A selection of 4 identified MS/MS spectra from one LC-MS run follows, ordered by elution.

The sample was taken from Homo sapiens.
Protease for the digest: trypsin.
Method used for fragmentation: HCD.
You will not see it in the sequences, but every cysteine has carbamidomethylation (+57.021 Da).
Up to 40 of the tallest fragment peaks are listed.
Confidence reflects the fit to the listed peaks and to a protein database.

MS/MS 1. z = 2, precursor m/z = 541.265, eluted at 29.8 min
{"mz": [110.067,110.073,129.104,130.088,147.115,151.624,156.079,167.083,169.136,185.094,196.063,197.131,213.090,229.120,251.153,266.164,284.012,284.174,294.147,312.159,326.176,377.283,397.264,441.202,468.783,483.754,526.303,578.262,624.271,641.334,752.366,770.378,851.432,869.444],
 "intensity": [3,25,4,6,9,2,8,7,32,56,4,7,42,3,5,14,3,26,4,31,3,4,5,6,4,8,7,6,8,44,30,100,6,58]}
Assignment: DPVEDELHK (99%)
Matched intensity: 91%
Source protein: Tektin-2 (TEKT2, Q9UIF3)
Organism: Homo sapiens
Order not fixed by the main ion series: none
Assigned peaks:
mz,ion
147.115,y1
284.174,y2
397.264,y3
526.303,y4
641.334,y5
770.378,y6
869.444,y7
483.754,y8^2
213.090,b2
312.159,b3
441.202,b4
129.104,y1-H2O
130.088,y1-NH3
266.164,y2-H2O
752.366,y6-H2O
851.432,y7-H2O
294.147,b3-H2O
185.094,a2
169.136,internal PV-CO
197.131,internal PV
229.120,internal VE
251.153,internal LH
326.176,internal PVE
110.073,imm(H)

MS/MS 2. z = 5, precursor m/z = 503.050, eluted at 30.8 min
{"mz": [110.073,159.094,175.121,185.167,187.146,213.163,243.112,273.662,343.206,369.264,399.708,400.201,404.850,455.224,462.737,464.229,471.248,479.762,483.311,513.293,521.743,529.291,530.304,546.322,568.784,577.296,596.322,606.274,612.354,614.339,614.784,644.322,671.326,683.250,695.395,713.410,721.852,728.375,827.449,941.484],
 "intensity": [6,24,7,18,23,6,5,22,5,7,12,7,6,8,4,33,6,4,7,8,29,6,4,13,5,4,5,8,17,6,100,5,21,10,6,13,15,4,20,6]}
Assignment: VLRNETNNQTIWDEHDNRTR (99%)
Matched intensity: 85%
Source protein: Tektin-2 (TEKT2, Q9UIF3)
Organism: Homo sapiens
Order not fixed by the main ion series: V1-L2, H15-D16, N17-T19
Assigned peaks:
mz,ion
175.121,y1
546.322,y4
273.662,y4^2
399.708,y6^2
464.229,y7^2
521.743,y8^2
614.784,y9^2
671.326,y10^2
721.852,y11^2
213.163,b2
369.264,b3
483.311,b4
612.354,b5
713.410,b6
827.449,b7
941.484,b8
471.248,b8^2
529.291,y4-NH3
644.322,y5-NH3
455.224,y7-H2O^2
606.274,y9-NH3^2
695.395,b6-H2O
462.737,b8-NH3^2
577.296,b10-NH3^2
185.167,a2
243.112,internal NQ
400.201,internal RNE
110.073,imm(H)
159.094,imm(W)

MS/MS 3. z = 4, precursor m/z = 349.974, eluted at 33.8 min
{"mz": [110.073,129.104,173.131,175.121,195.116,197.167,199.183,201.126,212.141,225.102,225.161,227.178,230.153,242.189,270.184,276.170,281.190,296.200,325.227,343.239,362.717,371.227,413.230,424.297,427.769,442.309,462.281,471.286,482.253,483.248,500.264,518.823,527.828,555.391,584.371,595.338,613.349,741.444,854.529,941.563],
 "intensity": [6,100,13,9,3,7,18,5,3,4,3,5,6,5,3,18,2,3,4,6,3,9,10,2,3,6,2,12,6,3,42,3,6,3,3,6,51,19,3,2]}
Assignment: TKLLSLKLSHTR (99%)
Matched intensity: 69%
Source protein: Tektin-2 (TEKT2, Q9UIF3)
Organism: Homo sapiens
Order not fixed by the main ion series: T1-K2
Assigned peaks:
mz,ion
175.121,y1
276.170,y2
413.230,y3
500.264,y4
613.349,y5
741.444,y6
371.227,y6^2
854.529,y7
427.769,y7^2
941.563,y8
471.286,y8^2
527.828,y9^2
584.371,y10^2
230.153,b2
343.239,b3
482.253,y4-H2O
595.338,y5-H2O
362.717,y6-NH3^2
462.281,y8-H2O^2
518.823,y9-H2O^2
212.141,b2-H2O
325.227,b3-H2O
173.131,internal LS-CO
199.183,internal LL-CO
201.126,internal LS
225.102,internal SH
227.178,internal LL
242.189,internal KL
442.309,internal KLLS
110.073,imm(H)

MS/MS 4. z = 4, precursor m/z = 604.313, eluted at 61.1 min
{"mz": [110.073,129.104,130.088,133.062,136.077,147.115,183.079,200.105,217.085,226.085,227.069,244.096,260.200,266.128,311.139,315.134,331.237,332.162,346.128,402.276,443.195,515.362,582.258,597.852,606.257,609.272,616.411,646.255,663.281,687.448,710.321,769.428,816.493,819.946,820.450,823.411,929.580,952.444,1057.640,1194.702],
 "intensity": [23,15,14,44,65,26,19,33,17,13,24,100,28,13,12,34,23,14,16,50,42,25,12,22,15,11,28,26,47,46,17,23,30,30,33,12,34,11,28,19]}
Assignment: DQAQYGLTDEVHQLEATIAALK (99%)
Matched intensity: 86%
Source protein: Tektin-2 (TEKT2, Q9UIF3)
Organism: Homo sapiens
Order not fixed by the main ion series: D1-Q2, D9-V11
Assigned peaks:
mz,ion
147.115,y1
260.200,y2
331.237,y3
402.276,y4
515.362,y5
616.411,y6
687.448,y7
816.493,y8
929.580,y9
1057.640,y10
1194.702,y11
597.852,y11^2
769.428,y14^2
819.946,y15^2
244.096,b2
315.134,b3
443.195,b4
606.257,b5
663.281,b6
129.104,y1-H2O
130.088,y1-NH3
226.085,b2-H2O
227.069,b2-NH3
646.255,b6-NH3
200.105,internal QA
217.085,internal TD
266.128,internal HQ
346.128,internal TDE
110.073,imm(H)
136.077,imm(Y)
820.450,y15^2 iso1